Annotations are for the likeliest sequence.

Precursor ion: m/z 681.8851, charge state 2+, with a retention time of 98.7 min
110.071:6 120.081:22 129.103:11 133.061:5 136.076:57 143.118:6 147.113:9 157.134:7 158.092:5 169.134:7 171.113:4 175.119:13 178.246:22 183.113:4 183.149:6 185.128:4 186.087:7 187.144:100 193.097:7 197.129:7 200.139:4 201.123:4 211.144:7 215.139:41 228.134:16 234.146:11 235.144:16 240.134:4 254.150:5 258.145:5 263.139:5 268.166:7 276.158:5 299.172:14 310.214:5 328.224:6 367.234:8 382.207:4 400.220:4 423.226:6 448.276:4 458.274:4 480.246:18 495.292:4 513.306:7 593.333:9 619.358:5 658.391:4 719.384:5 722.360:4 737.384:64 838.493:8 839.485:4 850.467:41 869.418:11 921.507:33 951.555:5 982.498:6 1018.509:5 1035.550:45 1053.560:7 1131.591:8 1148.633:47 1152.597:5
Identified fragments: 120.081 = imm(F) | 129.103 = y1-H2O | 143.118 = internal LG-CO | 147.113 = y1 | 157.134 = internal AL-CO | 158.092 = internal NA-CO | 171.113 = internal LG | 183.113 = internal SL-H2O | 185.128 = internal AL | 186.087 = internal NA | 187.144 = a2 | 197.129 = b2-H2O | 200.139 = internal LN-CO | 201.123 = internal SL | 215.139 = b2 | 228.134 = internal LN | 258.145 = y2-H2O | 276.158 = y2 | 299.172 = internal LNA | 310.214 = b3-H2O | 328.224 = b3 | 423.226 = y3 | 480.246 = y4 | 495.292 = b5-H2O | 513.306 = b5 | 593.333 = y5 | 737.384 = y7 | 850.467 = y8 | 921.507 = y9 | 1035.550 = y10 | 1148.633 = y11
Candidate: TILNALGSLGFEK
Reliability: very strong, 99%
Lower-ranked matches: -
PTMs: none
Chemical formula: C62H103N15O19
Monoisotopic mass: 1361.7555 Da
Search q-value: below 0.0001
Precursor neutral mass: 1361.756 Da
Stretches of unproven order: T1-I2, G7-S8

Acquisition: The sample originates from Moorella thermoacetica ATCC 39073. Conditions of this sample: strain: ATCC 39073. Digest: trypsin. The spectra come from Orbitrap Fusion Lumos, and fragmentation was by HCD.